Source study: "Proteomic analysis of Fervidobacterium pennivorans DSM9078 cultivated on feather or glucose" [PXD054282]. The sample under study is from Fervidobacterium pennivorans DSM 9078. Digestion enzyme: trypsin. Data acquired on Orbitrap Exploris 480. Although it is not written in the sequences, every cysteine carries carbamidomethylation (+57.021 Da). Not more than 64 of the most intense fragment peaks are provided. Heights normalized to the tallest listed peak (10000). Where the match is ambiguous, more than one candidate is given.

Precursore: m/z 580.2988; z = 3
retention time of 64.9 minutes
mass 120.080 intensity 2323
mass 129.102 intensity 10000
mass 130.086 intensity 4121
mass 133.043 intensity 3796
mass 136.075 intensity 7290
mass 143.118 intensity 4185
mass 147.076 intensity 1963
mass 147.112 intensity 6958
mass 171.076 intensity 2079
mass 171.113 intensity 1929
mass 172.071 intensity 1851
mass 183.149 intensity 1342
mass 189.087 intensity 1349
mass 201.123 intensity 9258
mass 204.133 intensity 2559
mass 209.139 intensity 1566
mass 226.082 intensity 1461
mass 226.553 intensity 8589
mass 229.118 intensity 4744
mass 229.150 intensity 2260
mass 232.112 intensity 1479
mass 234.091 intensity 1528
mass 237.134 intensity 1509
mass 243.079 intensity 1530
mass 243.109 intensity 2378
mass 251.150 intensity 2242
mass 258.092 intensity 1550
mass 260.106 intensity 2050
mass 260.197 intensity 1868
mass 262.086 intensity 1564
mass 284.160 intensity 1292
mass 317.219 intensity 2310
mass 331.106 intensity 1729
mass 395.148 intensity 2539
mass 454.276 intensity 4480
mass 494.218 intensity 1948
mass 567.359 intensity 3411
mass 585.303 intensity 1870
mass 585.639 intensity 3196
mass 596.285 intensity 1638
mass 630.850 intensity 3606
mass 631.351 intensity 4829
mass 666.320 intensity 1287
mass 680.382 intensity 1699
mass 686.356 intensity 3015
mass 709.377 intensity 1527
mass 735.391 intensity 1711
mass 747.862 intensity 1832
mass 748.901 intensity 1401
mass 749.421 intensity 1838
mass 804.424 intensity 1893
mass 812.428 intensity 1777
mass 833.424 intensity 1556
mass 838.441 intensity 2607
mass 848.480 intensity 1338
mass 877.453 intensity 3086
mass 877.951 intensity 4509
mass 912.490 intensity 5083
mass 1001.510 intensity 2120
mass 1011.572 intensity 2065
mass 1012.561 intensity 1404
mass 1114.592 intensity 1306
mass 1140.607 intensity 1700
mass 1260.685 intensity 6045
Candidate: VENGAQEVDMVIHIGK
Estimated confidence: 99%
Other possibilities: none found
Modifications: none
Error: +1.5 ppm
Matched intensity: 33%
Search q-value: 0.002
Species: Fervidobacterium pennivorans
Observed mass: 1737.875 Da
Cleavage: one end was not made by the enzyme
Order taken from the database: V1-E2, N3-Q6, D9-V11
Fragment annotation:
mass 120.080 intensity 2323 ann ?
mass 129.102 intensity 10000 ann y1-H2O
mass 130.086 intensity 4121 ann y1-NH3
mass 133.043 intensity 3796 ann ?
mass 136.075 intensity 7290 ann ?
mass 143.118 intensity 4185 ann ?
mass 147.076 intensity 1963 ann ?
mass 147.112 intensity 6958 ann y1
mass 171.076 intensity 2079 ann ?
mass 171.113 intensity 1929 ann ?
mass 172.071 intensity 1851 ann ?
mass 183.149 intensity 1342 ann ?
mass 189.087 intensity 1349 ann ?
mass 201.123 intensity 9258 ann a2
mass 204.133 intensity 2559 ann y2
mass 209.139 intensity 1566 ann ?
mass 226.082 intensity 1461 ann ?
mass 226.553 intensity 8589 ann ?
mass 229.118 intensity 4744 ann b2
mass 229.150 intensity 2260 ann ?
mass 232.112 intensity 1479 ann ?
mass 234.091 intensity 1528 ann ?
mass 237.134 intensity 1509 ann ?
mass 243.079 intensity 1530 ann ?
mass 243.109 intensity 2378 ann internal NGA
mass 251.150 intensity 2242 ann ?
mass 258.092 intensity 1550 ann ?
mass 260.106 intensity 2050 ann ?
mass 260.197 intensity 1868 ann ?
mass 262.086 intensity 1564 ann ?
mass 284.160 intensity 1292 ann ?
mass 317.219 intensity 2310 ann y3
mass 331.106 intensity 1729 ann ?
mass 395.148 intensity 2539 ann ?
mass 454.276 intensity 4480 ann y4
mass 494.218 intensity 1948 ann ?
mass 567.359 intensity 3411 ann y5
mass 585.303 intensity 1870 ann ?
mass 585.639 intensity 3196 ann ?
mass 596.285 intensity 1638 ann ?
mass 630.850 intensity 3606 ann ?
mass 631.351 intensity 4829 ann ?
mass 666.320 intensity 1287 ann ?
mass 680.382 intensity 1699 ann ?
mass 686.356 intensity 3015 ann ?
mass 709.377 intensity 1527 ann ?
mass 735.391 intensity 1711 ann ?
mass 747.862 intensity 1832 ann ?
mass 748.901 intensity 1401 ann ?
mass 749.421 intensity 1838 ann ?
mass 804.424 intensity 1893 ann ?
mass 812.428 intensity 1777 ann ?
mass 833.424 intensity 1556 ann ?
mass 838.441 intensity 2607 ann ?
mass 848.480 intensity 1338 ann ?
mass 877.453 intensity 3086 ann ?
mass 877.951 intensity 4509 ann ?
mass 912.490 intensity 5083 ann y8
mass 1001.510 intensity 2120 ann ?
mass 1011.572 intensity 2065 ann y9
mass 1012.561 intensity 1404 ann ?
mass 1114.592 intensity 1306 ann ?
mass 1140.607 intensity 1700 ann y10
mass 1260.685 intensity 6045 ann ?